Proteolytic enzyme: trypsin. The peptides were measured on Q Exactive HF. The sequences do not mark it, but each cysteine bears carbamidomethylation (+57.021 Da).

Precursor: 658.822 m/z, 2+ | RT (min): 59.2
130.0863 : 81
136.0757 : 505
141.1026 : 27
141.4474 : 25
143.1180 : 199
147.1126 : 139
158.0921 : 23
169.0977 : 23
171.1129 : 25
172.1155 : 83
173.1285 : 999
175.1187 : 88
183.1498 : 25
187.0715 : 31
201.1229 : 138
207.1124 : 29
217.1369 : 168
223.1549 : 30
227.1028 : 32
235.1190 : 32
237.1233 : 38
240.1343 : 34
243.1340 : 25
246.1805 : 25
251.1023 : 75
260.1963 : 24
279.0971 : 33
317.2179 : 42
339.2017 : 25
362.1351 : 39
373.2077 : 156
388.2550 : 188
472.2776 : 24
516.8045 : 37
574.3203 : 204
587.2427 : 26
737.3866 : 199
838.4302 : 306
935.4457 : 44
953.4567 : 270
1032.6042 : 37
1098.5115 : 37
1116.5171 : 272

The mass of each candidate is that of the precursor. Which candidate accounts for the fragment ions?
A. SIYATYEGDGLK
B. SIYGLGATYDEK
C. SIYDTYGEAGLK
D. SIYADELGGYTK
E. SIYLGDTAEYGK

Answer C: SIYDTYGEAGLK.

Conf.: firm, 99%
Assignments:
m/z 130.0863: y1-NH3
m/z 136.0757: Y immonium
m/z 143.1180: int GL-CO
m/z 147.1126: y1
m/z 171.1129: int GL
m/z 173.1285: a2
m/z 187.0715: int GE
m/z 201.1229: b2
m/z 251.1023: int YD-CO
m/z 260.1963: y2
m/z 279.0971: int YD
m/z 317.2179: y3
m/z 388.2550: y4
m/z 574.3203: y6
m/z 737.3866: y7
m/z 838.4302: y8
m/z 935.4457: y9-H2O
m/z 953.4567: y9
m/z 1098.5115: y10-H2O
m/z 1116.5171: y10